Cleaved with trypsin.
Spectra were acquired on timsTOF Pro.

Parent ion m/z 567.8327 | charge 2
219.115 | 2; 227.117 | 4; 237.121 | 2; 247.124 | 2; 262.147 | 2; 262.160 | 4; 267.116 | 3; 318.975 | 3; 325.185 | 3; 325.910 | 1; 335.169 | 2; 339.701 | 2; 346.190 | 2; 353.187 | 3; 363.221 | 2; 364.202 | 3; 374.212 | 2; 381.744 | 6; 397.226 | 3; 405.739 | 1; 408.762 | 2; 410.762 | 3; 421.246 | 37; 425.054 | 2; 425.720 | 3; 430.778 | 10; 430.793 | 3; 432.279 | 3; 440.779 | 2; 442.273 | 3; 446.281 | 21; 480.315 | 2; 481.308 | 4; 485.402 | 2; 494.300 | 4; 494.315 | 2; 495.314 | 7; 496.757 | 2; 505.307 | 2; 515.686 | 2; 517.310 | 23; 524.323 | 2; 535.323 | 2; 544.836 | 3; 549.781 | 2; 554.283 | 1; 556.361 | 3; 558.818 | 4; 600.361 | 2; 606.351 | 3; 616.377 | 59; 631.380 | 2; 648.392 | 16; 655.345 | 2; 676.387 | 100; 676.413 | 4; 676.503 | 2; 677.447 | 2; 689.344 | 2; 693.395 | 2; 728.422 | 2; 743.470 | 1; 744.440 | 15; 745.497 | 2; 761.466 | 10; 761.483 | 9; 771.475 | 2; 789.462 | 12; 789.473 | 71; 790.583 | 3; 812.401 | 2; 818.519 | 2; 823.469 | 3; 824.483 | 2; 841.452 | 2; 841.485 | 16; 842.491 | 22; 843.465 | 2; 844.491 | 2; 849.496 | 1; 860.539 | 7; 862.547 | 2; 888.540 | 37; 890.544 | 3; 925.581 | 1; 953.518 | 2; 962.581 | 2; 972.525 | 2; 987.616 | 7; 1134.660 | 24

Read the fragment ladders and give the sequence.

With a charge of 2+, the precursor at m/z 567.8327 amounts to 1133.651 Da as a neutral molecule.

y series read C-terminus first; origin at water plus a proton (19.018):
y2 247.124: +228.106 = a gap, perhaps D + L/I, or E + V, or M + P
y 693.395: +446.271 = residues not identified by this step
y 849.496: +156.101 = R
y 962.581: +113.085 = L/I
How far from the last y ion to MH+? 172.08 = a gap, perhaps A + T

b fragments, read from the N-terminus, starting with one proton (1.007):
b 442.273: +441.266 = residues not identified by this step
b 676.387: +234.114 = a gap, perhaps A + Y, or F + S, or H + P
b 789.473: +113.086 = L/I
b 888.540: +99.067 = V
b 987.616: +99.076 = V
Subtract the last b ion from the whole peptide (MH+, less water): 129.03 = E

What the steps support is (172.08 Da)LR(234.114 Da)LVVE; they leave the rest open. L is written for L/I.

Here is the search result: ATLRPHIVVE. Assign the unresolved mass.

AT accounts for the 172.08 gap (calc. 172.085).
PH accounts for the 234.114 gap (calc. 234.112).
Whole peptide: calculated 1133.656 Da, measured 1133.651.

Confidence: 99%
Annotated peaks:
m/z 247.124: y2
m/z 442.273: b4
m/z 494.315: b9^2+
m/z 648.392: a6
m/z 676.387: b6
m/z 693.395: y6
m/z 761.483: a7
m/z 771.475: b7-H2O
m/z 789.473: b7
m/z 849.496: y7
m/z 888.540: b8
m/z 962.581: y8
m/z 987.616: b9
m/z 1134.660: parent